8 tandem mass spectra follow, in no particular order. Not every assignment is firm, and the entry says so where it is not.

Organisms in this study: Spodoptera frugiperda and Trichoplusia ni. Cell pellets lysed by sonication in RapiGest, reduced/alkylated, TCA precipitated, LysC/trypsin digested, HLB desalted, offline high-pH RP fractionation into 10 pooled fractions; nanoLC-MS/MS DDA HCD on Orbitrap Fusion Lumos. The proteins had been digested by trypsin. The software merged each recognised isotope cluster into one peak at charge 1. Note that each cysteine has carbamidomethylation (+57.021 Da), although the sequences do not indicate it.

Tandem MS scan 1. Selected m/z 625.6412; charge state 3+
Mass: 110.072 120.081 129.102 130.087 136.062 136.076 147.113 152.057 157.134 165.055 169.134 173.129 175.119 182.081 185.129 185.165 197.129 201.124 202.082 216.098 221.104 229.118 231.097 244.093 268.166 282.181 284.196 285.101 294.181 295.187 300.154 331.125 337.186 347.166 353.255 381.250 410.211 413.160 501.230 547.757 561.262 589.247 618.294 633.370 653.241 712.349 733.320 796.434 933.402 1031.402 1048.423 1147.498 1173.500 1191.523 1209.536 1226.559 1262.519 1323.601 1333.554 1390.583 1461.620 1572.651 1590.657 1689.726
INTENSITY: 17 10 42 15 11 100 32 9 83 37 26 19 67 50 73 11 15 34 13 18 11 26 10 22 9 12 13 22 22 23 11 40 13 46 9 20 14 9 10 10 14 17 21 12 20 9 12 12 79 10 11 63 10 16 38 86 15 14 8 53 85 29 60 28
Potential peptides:
- M[+15.9949]HQQGKPTSTNPVASIY - toss-up
- MH[+15.9949]QQGKPTSTNPVASIY - long shot
Too few site-determining ions to place the modification firmly.
Fragment assignments, assuming the first:
y1 +Y 182.081
b2 +M[+15.9949]H 285.101
b3 +Q 413.160
b11 1226.559
b12 +P 1323.601
b2-CH4SO 221.104
b10-H2O^2 547.757
b11-NH3 1209.536
imm(H) 110.072
imm(Y) 136.076

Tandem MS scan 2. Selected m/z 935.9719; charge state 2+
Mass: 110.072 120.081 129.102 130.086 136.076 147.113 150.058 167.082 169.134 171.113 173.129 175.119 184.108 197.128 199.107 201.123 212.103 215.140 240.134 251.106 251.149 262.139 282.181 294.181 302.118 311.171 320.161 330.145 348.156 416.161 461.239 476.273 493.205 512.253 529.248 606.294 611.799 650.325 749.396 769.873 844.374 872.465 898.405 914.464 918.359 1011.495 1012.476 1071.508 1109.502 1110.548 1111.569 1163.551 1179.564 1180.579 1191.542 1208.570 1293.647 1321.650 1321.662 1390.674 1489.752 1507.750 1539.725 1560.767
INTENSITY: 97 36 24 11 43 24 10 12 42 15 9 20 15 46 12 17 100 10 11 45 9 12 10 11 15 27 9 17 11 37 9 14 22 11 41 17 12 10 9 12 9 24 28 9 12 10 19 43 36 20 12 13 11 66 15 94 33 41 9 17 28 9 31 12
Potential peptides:
- VPNPTYGDLNHLVSLTM - near certain
Modifications: none
Explained intensity: 42%
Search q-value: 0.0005
Fragment assignments:
y1 +M 150.058
y2 +T 251.106
y8 914.464
y14 1560.767
b2 +VP 197.128
b3 +N 311.171
b8 844.374
b10 +LN 1071.508
b11 +H 1208.570
b12 +L 1321.650
b14 +VS 1507.750
b11-NH3 1191.542
b14-H2O 1489.752
a2 169.134
a11 1180.579
imm(H) 110.072
imm(Y) 136.076

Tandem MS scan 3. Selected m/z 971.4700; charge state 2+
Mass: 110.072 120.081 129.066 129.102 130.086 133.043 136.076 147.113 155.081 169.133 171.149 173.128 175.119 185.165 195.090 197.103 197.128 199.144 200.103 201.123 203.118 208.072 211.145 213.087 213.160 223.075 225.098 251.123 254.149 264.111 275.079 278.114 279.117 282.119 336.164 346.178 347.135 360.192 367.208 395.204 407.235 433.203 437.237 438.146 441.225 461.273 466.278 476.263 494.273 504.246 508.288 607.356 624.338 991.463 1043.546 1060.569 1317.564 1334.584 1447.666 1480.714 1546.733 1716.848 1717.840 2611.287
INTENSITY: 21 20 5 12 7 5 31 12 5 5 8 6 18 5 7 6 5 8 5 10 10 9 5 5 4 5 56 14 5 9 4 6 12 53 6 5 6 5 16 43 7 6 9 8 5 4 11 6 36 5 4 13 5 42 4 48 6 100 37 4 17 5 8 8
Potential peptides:
- SHGLVLPMDGNYFAYTR as its M+1 isotope - near certain
Modifications: none
Explained intensity: 65%
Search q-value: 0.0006
Source protein: Aldehyde dehydrogenase, mitochondrial (LOC118273932, A0A2H1VQY3)
Fragment assignments:
y1 +R 175.119
y8 991.463
y11 +PMD 1334.584
y12 +L 1447.666
y13 +V 1546.733
y15 +GL 1716.848
b2 +SH 225.098
b3 +G 282.119
b4 +L 395.204
b5 +V 494.273
b6 +L 607.356
y11-NH3 1317.564
b3-H2O 264.111
b5-H2O 476.263
a2 197.103
a4 367.208
a5 466.278
internal LV-CO 185.165
internal LP 211.145
internal LV 213.160
internal NY 278.114
imm(H) 110.072
imm(F) 120.081
imm(Y) 136.076
y15 isotope 1717.840

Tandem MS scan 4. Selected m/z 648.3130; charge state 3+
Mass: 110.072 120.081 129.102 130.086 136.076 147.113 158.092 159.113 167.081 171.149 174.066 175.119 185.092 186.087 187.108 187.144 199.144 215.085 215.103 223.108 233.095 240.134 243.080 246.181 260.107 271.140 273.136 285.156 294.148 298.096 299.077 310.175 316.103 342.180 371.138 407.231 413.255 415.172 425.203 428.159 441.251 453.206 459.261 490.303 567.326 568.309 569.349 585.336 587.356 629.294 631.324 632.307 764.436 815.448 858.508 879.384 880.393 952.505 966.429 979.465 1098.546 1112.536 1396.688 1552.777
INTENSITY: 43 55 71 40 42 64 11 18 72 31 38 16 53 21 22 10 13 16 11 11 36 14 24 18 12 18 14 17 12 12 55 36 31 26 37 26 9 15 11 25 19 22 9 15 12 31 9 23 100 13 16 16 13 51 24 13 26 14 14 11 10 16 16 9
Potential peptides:
- EMQGVNAVCHPMPPFVK as its M+2 isotope - near certain
Modifications: only the fixed ones
Explained intensity: 44%
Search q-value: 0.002
Fragment assignments:
y1 +K 147.113
y2 +V 246.181
y4 +PF 490.303
y5 +P 587.356
y7 +PM 815.448
y8 +H 952.505
y9 +C 1112.536
y12 +NAV 1396.688
y14 +GV 1552.777
y1-H2O 129.102
y1-NH3 130.086
b2-H2O 243.080
b3-H2O 371.138
b4-H2O 428.159
a2 233.095
internal GVN 271.140
internal QGV 285.156
internal PPF 342.180
internal PPFV 441.251
imm(H) 110.072
imm(F) 120.081

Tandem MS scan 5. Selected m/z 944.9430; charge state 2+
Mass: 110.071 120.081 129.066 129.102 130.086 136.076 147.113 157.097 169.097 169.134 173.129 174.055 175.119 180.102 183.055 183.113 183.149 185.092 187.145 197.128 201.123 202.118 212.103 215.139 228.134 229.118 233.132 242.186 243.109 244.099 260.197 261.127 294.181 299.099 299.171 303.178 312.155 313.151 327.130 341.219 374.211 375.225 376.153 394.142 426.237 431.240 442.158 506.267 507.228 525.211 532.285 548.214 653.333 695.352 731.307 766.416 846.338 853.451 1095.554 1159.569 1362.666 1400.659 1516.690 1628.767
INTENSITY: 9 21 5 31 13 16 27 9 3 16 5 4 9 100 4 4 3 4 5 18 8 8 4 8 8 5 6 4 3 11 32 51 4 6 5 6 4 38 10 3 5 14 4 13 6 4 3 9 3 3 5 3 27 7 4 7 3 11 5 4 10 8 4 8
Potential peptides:
- LM[+15.9949]LDSW[+31.9898]NQSIFMDIK - very likely
Modifications: oxidation on M2 and dioxidation on W6
Explained intensity: 46%
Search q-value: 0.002
Fragment assignments:
y1 +K 147.113
y2 +I 260.197
y3 +D 375.225
y4 +M 506.267
y5 +F 653.333
y6 +I 766.416
y7 +S 853.451
y9 +NQ 1095.554
y11 +SW[+31.9898] 1400.659
y13 +LD 1628.767
b2 +LM[+15.9949] 261.127
b3 +L 374.211
y1-H2O 129.102
y1-NH3 130.086
y2-H2O 242.186
b2-CH4SO 197.128
a2 233.132
internal M[+15.9949]LD 376.153
internal FMD 394.142
internal IFMD 507.228
internal SW[+31.9898]NQ 548.214
imm(F) 120.081

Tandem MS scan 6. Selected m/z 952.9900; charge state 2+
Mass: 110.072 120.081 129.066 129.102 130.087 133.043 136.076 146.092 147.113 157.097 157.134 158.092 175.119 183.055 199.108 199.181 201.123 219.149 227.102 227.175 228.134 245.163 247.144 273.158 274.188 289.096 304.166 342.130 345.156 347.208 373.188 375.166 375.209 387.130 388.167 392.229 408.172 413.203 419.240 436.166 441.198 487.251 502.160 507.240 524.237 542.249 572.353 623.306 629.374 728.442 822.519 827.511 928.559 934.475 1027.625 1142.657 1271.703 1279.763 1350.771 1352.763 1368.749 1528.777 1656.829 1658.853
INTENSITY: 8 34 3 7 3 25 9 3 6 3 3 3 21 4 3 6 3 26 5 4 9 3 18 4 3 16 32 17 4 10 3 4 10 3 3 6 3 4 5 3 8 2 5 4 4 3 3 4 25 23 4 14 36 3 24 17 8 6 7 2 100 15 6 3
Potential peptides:
- FVGACPEDVTVVGANLVR as its M+2 isotope - near certain
Modifications: only the fixed ones
Explained intensity: 78%
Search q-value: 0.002
Source protein: Uncharacterized protein LOC118271388 isoform X1 (LOC118271388, A0A9R0D7E4)
Fragment assignments:
y1 +R 175.119
y2 +V 274.188
y5 +ANL 572.353
y6 +G 629.374
y7 +V 728.442
y8 +V 827.511
y9 +T 928.559
y10 +V 1027.625
y11 +D 1142.657
y12 +E 1271.703
y13 +P 1368.749
y14 +C 1528.777
y16 +GA 1656.829
b2 +FV 247.144
b3 +G 304.166
y1-NH3 158.092
a2 219.149
internal GA 129.066
internal VG-CO 129.102
internal VG 157.097
internal PE-CO 199.108
internal VT 201.123
internal PE 227.102
internal NL 228.134
internal GAC 289.096
internal PED 342.130
internal VGAC 388.167
internal PEDV 441.198
internal CPED 502.160
internal PEDVT 542.249
imm(F) 120.081
imm(C(cam)) 133.043

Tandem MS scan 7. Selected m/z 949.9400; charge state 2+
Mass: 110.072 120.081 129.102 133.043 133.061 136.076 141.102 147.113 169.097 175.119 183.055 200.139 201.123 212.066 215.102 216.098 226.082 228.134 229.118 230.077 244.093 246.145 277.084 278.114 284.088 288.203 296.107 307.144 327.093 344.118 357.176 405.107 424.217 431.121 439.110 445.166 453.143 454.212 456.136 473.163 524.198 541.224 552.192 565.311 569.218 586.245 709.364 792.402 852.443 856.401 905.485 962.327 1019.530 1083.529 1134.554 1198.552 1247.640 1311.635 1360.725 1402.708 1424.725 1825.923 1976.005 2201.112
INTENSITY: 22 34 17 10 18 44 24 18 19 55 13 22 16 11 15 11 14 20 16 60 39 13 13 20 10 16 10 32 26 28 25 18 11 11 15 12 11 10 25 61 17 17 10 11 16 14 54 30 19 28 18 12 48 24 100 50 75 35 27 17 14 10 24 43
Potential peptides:
- DNNELIDNLM[+15.9949]GSNYIR as its M+2 isotope - near certain
Modifications: oxidation on M10
Explained intensity: 58%
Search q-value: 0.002
Fragment assignments:
y1 +R 175.119
y2 +I 288.203
y4 +NY 565.311
y6 +GS 709.364
y7 +M[+15.9949] 856.401
y9 +NL 1083.529
y10 +D 1198.552
y11 +I 1311.635
y12 +L 1424.725
b2 +DN 230.077
b3 +N 344.118
b4 +E 473.163
b5 +L 586.245
y7-CH4SO 792.402
y8-CH4SO 905.485
y9-CH4SO 1019.530
y10-CH4SO 1134.554
y11-CH4SO 1247.640
y12-CH4SO 1360.725
b2-H2O 212.066
b3-NH3 327.093
b4-NH3 456.136
b5-NH3 569.218
a4 445.166
internal NEL 357.176
imm(Y) 136.076

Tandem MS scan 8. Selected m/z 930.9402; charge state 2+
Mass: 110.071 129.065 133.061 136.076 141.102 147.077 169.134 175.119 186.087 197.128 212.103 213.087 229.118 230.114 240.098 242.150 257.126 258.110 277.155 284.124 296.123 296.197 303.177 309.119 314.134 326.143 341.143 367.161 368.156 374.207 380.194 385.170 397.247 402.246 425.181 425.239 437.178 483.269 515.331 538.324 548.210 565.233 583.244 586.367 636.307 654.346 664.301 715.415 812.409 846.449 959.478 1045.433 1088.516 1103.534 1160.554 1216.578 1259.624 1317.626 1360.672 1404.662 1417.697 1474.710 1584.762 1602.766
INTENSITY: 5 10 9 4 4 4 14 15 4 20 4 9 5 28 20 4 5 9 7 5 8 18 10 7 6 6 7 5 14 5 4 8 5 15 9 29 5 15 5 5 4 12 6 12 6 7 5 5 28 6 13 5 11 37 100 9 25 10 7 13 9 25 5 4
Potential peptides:
- EQQGGTVGPCMEAIVQR as its M+1 isotope - near certain
Modifications: only the fixed ones
Explained intensity: 51%
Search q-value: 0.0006
Fragment assignments:
y1 +R 175.119
y2 +Q 303.177
y3 +V 402.246
y4 +I 515.331
y5 +A 586.367
y6 +E 715.415
y7 +M 846.449
y9 +PC 1103.534
y10 +G 1160.554
y11 +V 1259.624
y12 +T 1360.672
y13 +G 1417.697
y14 +G 1474.710
y15 +Q 1602.766
b2 +EQ 258.110
y15-H2O 1584.762
b2-H2O 240.098
b3-H2O 368.156
b4-H2O 425.181
b6-H2O 583.244
a2 230.114
internal QG 186.087
internal QQ 257.126